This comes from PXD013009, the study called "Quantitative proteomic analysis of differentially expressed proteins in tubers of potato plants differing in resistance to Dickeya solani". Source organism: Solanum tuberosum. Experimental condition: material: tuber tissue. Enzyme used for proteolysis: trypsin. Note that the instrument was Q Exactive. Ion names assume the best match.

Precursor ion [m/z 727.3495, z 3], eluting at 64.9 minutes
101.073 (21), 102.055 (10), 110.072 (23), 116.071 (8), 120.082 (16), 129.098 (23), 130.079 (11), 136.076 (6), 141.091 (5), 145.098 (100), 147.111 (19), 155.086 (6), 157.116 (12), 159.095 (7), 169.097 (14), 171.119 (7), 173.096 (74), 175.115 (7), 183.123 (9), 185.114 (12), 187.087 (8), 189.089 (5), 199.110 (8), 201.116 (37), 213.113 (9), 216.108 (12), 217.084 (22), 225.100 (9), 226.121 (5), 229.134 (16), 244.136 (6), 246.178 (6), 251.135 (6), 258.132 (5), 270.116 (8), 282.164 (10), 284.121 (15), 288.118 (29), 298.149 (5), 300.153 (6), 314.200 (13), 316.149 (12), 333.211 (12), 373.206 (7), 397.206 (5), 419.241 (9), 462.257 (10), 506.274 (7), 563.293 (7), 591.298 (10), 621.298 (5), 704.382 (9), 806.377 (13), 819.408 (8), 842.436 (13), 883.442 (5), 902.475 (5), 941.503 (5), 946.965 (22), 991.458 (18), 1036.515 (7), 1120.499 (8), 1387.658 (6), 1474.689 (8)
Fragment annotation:
a2	145.098
b3	288.118
imm(H)	110.072
y18^2+	946.965
y1	147.111
y9	991.458
ADP internal	284.121
y15^2+	806.377
y3	333.211
ESV internal	316.149
y4	462.257
y5	591.298
imm(E)	102.055
y6	704.382
PAIH internal	419.241
y7	819.408
y10	1120.499
y14	1474.689
PAIHSG internal	563.293
PAIHS internal	506.274
y13	1387.658
y2	246.178
LEG internal	300.153
DPAI internal	397.206
Match: TADPAIHSGPLEGDDLEESVK, probability 0.99
Monoisotopic mass: 2179.0281 Da
Precursor error: -0.6 ppm
Explained intensity: 44%
Bonds covered: 13 of 20
Protein match: Uncharacterized protein (KY290_037498, A0ABQ7TWB7)
Residues: 35-55
Organism: Solanum tuberosum
Observed mass: 2179.027 Da